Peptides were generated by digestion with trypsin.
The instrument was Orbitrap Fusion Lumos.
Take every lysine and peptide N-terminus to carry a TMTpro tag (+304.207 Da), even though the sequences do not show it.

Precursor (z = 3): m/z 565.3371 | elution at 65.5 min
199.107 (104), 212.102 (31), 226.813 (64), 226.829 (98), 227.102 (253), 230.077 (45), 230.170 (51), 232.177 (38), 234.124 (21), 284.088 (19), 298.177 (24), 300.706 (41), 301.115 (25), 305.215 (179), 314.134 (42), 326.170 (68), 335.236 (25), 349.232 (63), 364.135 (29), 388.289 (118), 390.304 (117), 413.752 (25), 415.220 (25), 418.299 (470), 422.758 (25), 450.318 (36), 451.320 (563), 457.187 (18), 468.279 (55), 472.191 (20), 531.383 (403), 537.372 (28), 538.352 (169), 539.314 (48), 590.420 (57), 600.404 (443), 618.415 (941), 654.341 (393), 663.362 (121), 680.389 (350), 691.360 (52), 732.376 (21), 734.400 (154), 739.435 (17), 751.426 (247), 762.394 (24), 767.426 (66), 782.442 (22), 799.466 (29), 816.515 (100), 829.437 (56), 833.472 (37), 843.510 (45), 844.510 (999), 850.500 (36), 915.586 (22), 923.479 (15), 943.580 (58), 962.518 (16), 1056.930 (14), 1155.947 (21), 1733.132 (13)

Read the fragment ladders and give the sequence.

The uncharged mass of the precursor at m/z 565.3371 (3+) is 1692.989 Da.

y series, read from the C-terminus, beginning at water plus a proton (19.018):
y1 451.320: +432.302 = K(+304.21)
y3 680.389: +229.069 = a gap (could be D + N, in either order)
y4 751.426: +71.037 = A
y5 850.500: +99.074 = V
Taking the last y ion from MH+ leaves 843.50 = a gap, not read here

b series (read from the N-terminus; start 1.007, a proton):
b1 418.299: +417.292 = L/I with the terminal +304.21
b2 531.383: +113.084 = L/I
b3 618.415: +87.032 = S
b5 844.510: +226.095 = a gap (could be E + P, in either order)
b6 943.580: +99.070 = V

The steps fix LLS[gap 226.095]VA[gap 229.069]K, where a mass stands for residues that they leave open. Each L may be isoleucine.

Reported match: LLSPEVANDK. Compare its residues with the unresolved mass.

Gap 226.095 -> PE (226.095)
Gap 229.069 -> ND (229.070)
Total: 1692.991 Da calculated, 1692.989 Da from the precursor.

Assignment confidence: 0.99
Ion assignments:
199.11	int PE-CO
227.10	int PE
230.08	int ND
298.18	int LSP
301.12	int AND
305.22	tag ion
314.13	int SPE
326.17	int PEV
390.30	a1
418.30	b1
451.32	y1
531.38	b2
590.42	a3
600.40	b3-H2O
618.42	b3
663.36	y3-NH3
680.39	y3
734.40	y4-NH3
751.43	y4
816.52	a5
833.47	y5-NH3
844.51	b5
850.50	y5
915.59	a6
943.58	b6
962.52	y6-NH3